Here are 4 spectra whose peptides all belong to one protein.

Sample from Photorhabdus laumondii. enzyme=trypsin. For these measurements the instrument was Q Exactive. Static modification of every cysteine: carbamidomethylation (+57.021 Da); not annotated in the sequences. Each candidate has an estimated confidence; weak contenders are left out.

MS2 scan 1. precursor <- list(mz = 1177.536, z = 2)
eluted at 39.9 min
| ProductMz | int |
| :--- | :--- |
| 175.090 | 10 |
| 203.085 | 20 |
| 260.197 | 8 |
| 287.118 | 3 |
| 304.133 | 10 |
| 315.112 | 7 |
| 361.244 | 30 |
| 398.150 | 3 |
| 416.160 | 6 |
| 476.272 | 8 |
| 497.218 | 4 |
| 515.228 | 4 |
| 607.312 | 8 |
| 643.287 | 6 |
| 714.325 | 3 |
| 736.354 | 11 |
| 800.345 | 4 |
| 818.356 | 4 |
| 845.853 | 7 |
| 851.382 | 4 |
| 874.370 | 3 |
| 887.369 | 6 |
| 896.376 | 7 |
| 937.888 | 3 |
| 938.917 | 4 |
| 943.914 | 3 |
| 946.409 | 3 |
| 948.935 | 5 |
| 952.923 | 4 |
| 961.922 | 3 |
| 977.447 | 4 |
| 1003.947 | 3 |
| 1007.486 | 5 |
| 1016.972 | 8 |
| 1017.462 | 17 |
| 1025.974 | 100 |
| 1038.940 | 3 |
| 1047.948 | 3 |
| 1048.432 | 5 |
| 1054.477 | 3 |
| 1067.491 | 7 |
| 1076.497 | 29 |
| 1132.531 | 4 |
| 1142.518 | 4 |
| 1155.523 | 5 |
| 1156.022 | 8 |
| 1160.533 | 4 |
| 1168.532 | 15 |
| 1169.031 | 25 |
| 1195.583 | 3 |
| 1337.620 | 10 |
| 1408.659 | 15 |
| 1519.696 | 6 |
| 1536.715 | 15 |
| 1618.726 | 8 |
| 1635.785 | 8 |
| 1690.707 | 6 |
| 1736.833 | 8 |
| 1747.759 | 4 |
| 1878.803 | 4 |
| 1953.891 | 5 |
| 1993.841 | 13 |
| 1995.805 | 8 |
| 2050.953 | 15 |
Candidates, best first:
1) AMTPGCTVQACGLRDEMDTLK 99%
Interpreted peaks: {"a2": 175.090, "b2": 203.085, "y2": 260.197, "b3": 304.133, "int. PGC": 315.112, "y3": 361.244, "int. TPGC": 416.160, "y4": 476.272, "int. PGCTV": 515.228, "y5": 607.312, "int. PGCTVQ": 643.287, "y6": 736.354, "b8-H2O": 800.345, "b8": 818.356, "y7": 851.382, "b9": 946.409, "y16^2+": 948.935, "y17^2+": 977.447, "y8": 1007.486, "y18-H2O^2+": 1016.972, "y18-H2O^2+ isotope": 1017.462, "y18^2+": 1025.974, "b19-H2O^2+": 1038.940, "b19^2+": 1047.948, "b19^2+ isotope": 1048.432, "y19-H2O^2+": 1067.491, "y19^2+": 1076.497, "parent-H2O^2+": 1168.532, "parent-NH3^2+": 1169.031, "y11": 1337.620, "y12": 1408.659, "y13-NH3": 1519.696, "y13": 1536.715, "b15": 1618.726, "y14": 1635.785, "y15": 1736.833, "b16": 1747.759, "b17": 1878.803, "y17": 1953.891, "b18": 1993.841, "y18": 2050.953}

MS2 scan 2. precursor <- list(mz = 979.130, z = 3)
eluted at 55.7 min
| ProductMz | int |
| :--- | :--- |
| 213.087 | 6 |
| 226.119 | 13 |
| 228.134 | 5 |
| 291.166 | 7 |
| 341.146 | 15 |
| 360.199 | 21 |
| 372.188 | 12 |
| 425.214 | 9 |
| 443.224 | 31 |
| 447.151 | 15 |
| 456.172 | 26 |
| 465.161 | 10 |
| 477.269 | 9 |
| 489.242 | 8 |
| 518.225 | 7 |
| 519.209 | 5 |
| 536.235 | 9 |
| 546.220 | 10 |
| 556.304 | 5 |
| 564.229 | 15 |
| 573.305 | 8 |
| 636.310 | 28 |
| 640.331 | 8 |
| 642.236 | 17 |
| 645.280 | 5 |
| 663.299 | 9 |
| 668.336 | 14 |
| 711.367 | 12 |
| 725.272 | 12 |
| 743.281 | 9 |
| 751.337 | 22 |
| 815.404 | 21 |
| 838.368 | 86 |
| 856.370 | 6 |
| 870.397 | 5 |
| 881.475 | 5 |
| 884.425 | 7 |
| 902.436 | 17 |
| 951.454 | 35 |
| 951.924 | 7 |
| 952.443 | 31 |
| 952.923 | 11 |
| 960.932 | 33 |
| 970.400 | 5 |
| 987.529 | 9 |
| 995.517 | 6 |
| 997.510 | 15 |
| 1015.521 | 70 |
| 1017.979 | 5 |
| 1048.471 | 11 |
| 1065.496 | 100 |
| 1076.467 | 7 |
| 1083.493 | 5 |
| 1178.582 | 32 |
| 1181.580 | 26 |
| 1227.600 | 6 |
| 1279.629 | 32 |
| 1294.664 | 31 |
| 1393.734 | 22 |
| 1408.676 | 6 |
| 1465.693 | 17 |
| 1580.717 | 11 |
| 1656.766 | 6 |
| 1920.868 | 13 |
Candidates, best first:
1) AGDKAPQFSLPDQDGETINLSDFEGQR 99%
Interpreted peaks: {"int. PD": 213.087, "int. PQ": 226.119, "int. IN": 228.134, "int. PDQ": 341.146, "y3": 360.199, "b4": 372.188, "b5-H2O": 425.214, "b5": 443.224, "int. PDQD": 456.172, "y4": 489.242, "int. PQFSL": 573.305, "y5": 636.310, "int. PDQDGE": 642.236, "b7": 668.336, "y6": 751.337, "b8": 815.404, "y7": 838.368, "b17-H2O^2+": 870.397, "b9-H2O": 884.425, "b9": 902.436, "y8": 951.454, "y17-H2O^2+": 951.924, "y8 isotope": 952.443, "y17^2+": 960.932, "a10": 987.529, "b10-H2O": 997.510, "b10": 1015.521, "y9-NH3": 1048.471, "y9": 1065.496, "y10": 1178.582, "b12": 1227.600, "y11": 1279.629, "y12": 1408.676, "y13": 1465.693, "y14": 1580.717, "y17": 1920.868}
Probably co-isolated: EGYDVVIDANAVAYSVSGK [z=2] - y3 291.166, b4 465.161, y5 477.269, b5 564.229, y6 640.331, b6 663.299, y7 711.367, y9 881.475, y10 995.517, y12 1181.580, y13 1294.664, y14 1393.734

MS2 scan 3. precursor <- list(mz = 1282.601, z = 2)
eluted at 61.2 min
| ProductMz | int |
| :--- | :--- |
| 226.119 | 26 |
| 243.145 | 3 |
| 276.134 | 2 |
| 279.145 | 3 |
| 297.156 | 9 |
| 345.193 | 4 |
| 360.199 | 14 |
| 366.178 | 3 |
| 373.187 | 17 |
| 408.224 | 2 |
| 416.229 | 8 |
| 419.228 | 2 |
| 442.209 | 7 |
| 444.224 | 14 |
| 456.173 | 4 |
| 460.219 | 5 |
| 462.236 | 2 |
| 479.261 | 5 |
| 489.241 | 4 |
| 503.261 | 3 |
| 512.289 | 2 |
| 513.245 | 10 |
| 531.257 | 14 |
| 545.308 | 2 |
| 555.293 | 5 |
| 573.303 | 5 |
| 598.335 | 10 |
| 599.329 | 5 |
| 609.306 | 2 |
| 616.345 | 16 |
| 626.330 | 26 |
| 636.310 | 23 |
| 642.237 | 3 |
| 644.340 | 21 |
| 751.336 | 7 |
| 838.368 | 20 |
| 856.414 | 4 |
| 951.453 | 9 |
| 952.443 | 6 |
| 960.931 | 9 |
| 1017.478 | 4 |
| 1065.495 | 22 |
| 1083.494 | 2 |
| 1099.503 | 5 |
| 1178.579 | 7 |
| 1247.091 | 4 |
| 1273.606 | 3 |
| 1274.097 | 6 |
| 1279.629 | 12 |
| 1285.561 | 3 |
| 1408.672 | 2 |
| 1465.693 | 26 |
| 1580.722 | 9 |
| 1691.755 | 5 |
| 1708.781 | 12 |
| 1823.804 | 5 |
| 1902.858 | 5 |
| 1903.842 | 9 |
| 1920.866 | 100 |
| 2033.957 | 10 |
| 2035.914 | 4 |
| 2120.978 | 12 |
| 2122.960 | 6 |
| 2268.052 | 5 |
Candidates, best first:
1) APQFSLPDQDGETINLSDFEGQR 99%
Interpreted peaks: {"int. PQ": 226.119, "int. QF": 276.134, "b3-H2O": 279.145, "b3": 297.156, "y3": 360.199, "int. PQF": 373.187, "a4": 416.229, "b4": 444.224, "int. PDQD": 456.173, "int. PQFS": 460.219, "y4": 489.241, "a5": 503.261, "b5-H2O": 513.245, "b5": 531.257, "int. PQFSL": 573.303, "a6": 616.345, "b6-H2O": 626.330, "y5": 636.310, "int. PDQDGE": 642.237, "b6": 644.340, "y6": 751.336, "y7": 838.368, "b8": 856.414, "y8": 951.453, "y8 isotope": 952.443, "y17^2+": 960.931, "y18^2+": 1017.478, "y9": 1065.495, "b10": 1099.503, "y10": 1178.579, "y22^2+": 1247.091, "y11": 1279.629, "b12": 1285.561, "y12": 1408.672, "y13": 1465.693, "y14": 1580.722, "y15-NH3": 1691.755, "y15": 1708.781, "y16": 1823.804, "y17-H2O": 1902.858, "y17-NH3": 1903.842, "y17": 1920.866, "y18": 2033.957, "y19": 2120.978, "y20": 2268.052}

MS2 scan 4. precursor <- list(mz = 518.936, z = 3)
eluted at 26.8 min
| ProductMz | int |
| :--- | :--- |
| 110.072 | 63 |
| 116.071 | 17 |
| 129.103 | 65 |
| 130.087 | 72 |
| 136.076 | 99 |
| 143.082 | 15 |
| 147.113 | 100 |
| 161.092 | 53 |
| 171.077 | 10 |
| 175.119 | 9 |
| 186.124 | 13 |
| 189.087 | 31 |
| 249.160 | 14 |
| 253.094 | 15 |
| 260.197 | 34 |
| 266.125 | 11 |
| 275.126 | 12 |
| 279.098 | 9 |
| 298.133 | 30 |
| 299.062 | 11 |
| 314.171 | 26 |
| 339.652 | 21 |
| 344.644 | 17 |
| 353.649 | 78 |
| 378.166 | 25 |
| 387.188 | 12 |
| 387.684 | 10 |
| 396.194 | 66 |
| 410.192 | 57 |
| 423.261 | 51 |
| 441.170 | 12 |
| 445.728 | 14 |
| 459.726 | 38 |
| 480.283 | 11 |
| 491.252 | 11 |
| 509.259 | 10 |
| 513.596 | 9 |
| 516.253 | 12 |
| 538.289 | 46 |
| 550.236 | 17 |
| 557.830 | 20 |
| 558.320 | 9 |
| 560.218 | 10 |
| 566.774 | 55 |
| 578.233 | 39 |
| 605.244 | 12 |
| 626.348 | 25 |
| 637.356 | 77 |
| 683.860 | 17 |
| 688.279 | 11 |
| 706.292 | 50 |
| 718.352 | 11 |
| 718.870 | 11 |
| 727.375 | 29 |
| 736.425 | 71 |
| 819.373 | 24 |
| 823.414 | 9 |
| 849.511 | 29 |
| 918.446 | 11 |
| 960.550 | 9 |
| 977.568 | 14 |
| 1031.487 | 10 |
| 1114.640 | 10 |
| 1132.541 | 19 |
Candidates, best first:
1) TSDHHQIVVDYLK 99%
Interpreted peaks: {"immonium H": 110.072, "y1-H2O": 129.103, "y1-NH3": 130.087, "immonium Y": 136.076, "y1": 147.113, "a2": 161.092, "b2-H2O": 171.077, "b2": 189.087, "int. DH": 253.094, "y2": 260.197, "int. HQ": 266.125, "int. HH": 275.126, "int. DY": 279.098, "int. VVD": 314.171, "b6-H2O^2+": 344.644, "b6^2+": 353.649, "int. VDY": 378.166, "b7^2+": 410.192, "y3": 423.261, "b4": 441.170, "b8^2+": 459.726, "y8-H2O^2+": 480.283, "int. VDYL": 491.252, "b9^2+": 509.259, "y4": 538.289, "a5": 550.236, "b5-H2O": 560.218, "b10^2+": 566.774, "b5": 578.233, "y10^2+": 626.348, "y5": 637.356, "y11^2+": 683.860, "b6-H2O": 688.279, "b6": 706.292, "y12-NH3^2+": 718.870, "y12^2+": 727.375, "y6": 736.425, "b7": 819.373, "y7": 849.511, "b8": 918.446, "y8-NH3": 960.550, "y8": 977.568, "b10": 1132.541}

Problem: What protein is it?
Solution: thioredoxin-dependent peroxiredoxin (GPY51_01100, A0A6L9JEX2).

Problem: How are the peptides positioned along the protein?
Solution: AGDKAPQFSLPDQDGETINLSDFEGQR (6-32), APQFSLPDQDGETINLSDFEGQR (10-32), AMTPGCTVQACGLRDEMDTLK (41-61), TSDHHQIVVDYLK (141-153).

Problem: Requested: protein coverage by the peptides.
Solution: Sequence coverage is 39% (61 of 156 residues).